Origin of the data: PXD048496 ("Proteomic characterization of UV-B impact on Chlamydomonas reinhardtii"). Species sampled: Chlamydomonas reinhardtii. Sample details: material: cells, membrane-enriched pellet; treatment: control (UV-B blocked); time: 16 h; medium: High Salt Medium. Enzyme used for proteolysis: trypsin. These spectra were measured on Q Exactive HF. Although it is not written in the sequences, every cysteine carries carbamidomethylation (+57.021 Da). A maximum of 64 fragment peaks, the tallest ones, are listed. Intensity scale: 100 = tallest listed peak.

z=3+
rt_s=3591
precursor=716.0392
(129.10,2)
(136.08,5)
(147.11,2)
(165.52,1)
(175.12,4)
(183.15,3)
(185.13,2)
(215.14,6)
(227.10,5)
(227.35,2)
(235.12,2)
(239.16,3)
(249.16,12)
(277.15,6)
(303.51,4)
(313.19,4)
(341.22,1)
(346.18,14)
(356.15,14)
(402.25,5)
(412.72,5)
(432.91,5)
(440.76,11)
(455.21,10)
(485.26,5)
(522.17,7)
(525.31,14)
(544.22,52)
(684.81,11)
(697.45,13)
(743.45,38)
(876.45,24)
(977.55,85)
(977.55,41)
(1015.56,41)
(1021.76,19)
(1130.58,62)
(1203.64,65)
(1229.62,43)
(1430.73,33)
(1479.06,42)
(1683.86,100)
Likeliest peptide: YISVPEEVVDKVQEENLR
Confidence: 90%
Modified residues: none; Formula: C94H152N24O33; Monoisotopic mass: 2145.0954 Da; Error: +0.2 ppm; Intensity explained: 33%; Cleavages seen: 6 of 17; Source protein: U6 snRNA-associated Sm-like protein LSm4 (LSM4, A8HYN9); Position in protein: 68-85; Protein's organism: Chlamydomonas reinhardtii; Precursor neutral mass: 2145.096 Da; Residues whose order the peaks leave open: Y1-I2, S3-V4, P5-V9, K11-E15, N16-L17
Interpreted peaks: {"y1 +R": 175.12, "y3 +NL": 402.25, "y8": 1015.56, "y9 +D": 1130.58, "y14": 1683.86, "b2 +YI": 277.15, "b3-H2O": 346.18, "a2": 249.16, "PEE internal": 356.15, "VPEE internal": 455.21, "imm. Y": 136.08}